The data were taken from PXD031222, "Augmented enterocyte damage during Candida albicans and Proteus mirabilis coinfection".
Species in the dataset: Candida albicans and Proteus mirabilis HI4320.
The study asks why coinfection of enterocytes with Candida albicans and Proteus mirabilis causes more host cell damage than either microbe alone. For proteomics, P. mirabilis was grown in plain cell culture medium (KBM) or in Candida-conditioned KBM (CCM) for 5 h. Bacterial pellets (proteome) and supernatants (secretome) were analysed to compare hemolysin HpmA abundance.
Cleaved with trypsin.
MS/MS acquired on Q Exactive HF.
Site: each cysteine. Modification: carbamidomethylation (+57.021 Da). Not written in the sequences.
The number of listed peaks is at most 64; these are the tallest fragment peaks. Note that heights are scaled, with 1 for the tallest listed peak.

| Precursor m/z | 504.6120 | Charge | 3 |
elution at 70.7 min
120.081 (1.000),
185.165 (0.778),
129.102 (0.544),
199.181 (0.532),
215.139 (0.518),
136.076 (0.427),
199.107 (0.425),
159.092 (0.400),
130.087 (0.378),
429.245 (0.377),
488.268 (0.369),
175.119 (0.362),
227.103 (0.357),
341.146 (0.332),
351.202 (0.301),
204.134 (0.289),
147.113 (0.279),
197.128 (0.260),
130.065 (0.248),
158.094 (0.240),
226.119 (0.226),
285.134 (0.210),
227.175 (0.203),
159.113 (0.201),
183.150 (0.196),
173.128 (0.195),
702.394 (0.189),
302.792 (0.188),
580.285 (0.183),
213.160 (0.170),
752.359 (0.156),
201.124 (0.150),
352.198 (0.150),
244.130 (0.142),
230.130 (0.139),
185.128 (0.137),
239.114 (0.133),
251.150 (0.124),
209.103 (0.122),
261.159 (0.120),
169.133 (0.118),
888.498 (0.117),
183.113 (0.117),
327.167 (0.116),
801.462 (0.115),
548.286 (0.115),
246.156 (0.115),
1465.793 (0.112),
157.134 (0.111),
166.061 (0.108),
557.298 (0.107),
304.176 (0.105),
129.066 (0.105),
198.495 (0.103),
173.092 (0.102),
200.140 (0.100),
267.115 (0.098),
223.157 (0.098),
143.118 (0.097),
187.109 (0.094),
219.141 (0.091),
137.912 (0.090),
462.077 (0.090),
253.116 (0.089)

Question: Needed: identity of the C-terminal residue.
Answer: K, that is, lysine.

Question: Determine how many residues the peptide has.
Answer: Peptide length = 14 residues.

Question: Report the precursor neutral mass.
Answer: Multiplying (m/z − 1.00728) by 3 gives a neutral mass of 1510.814 Da.

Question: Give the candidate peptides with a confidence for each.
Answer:
#1 VLPENASVTLHFGK (0.99)

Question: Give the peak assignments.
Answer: 147.113 -> y1, 204.134 -> y2, 351.202 -> y3, 488.268 -> y4, 702.394 -> y6, 801.462 -> y7, 888.498 -> y8, 213.160 -> b2, 129.102 -> y1-H2O, 130.087 -> y1-NH3, 187.109 -> y2-NH3, 185.165 -> a2, 341.146 -> PEN internal, 352.198 -> TLH internal, 120.081 -> immonium F

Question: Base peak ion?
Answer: You are looking at immonium F at m/z 120.081, which corresponds to the immonium ion of phenylalanine.

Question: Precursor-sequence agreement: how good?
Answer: The calculated m/z comes out at 504.6121, for an error of -0.1 ppm.

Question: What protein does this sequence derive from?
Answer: DNA topoisomerase 4 subunit A (parC, B4F2J2, Proteus mirabilis), residues 933 to 946.

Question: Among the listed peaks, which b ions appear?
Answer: b2.